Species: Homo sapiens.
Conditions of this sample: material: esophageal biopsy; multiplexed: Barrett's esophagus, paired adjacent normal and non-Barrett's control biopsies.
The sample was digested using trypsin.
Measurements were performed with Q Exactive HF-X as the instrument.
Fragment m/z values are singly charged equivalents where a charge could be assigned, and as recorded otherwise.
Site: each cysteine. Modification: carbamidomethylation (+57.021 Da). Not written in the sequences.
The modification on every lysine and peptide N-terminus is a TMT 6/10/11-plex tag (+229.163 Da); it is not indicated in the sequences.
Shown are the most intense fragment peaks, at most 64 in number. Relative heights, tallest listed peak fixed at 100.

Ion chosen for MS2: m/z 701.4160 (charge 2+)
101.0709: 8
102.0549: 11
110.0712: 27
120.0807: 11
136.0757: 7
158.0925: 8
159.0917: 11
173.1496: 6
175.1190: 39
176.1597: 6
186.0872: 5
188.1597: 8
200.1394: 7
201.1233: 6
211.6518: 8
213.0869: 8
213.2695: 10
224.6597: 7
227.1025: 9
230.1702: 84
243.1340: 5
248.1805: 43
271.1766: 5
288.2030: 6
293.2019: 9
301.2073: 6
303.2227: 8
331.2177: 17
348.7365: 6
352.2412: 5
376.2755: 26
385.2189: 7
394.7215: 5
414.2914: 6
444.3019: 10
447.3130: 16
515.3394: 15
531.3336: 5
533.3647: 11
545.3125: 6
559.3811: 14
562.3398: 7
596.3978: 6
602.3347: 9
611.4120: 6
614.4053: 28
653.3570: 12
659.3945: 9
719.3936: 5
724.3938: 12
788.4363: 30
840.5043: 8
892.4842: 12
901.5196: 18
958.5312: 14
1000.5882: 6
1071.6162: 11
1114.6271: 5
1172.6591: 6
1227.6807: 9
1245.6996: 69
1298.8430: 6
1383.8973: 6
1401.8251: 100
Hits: {"TLSQELVNLR": "very strong, 99%"}
PTMs: only the fixed ones
Calculated monoisotopic mass: 1400.8190 Da
Precursor mass error: -1.1 ppm
Matched intensity: 44%
Protein's organism: Homo sapiens
Neutral mass: 1400.817 Da
Ions assigned: Q immonium at 101.0709, E immonium at 102.0549, y1-NH3 at 158.0925, y1 at 175.1190, whole tag at 230.1702, y2-NH3 at 271.1766, y2 at 288.2030, a1 at 303.2227, b1 at 331.2177, y3-NH3 at 385.2189, b2 at 444.3019, b3 at 531.3336, b4 at 659.3945, b5 at 788.4363, b6 at 901.5196, y8 at 958.5312, b7 at 1000.5882, y9 at 1071.6162, b8 at 1114.6271, precursor at 1401.8251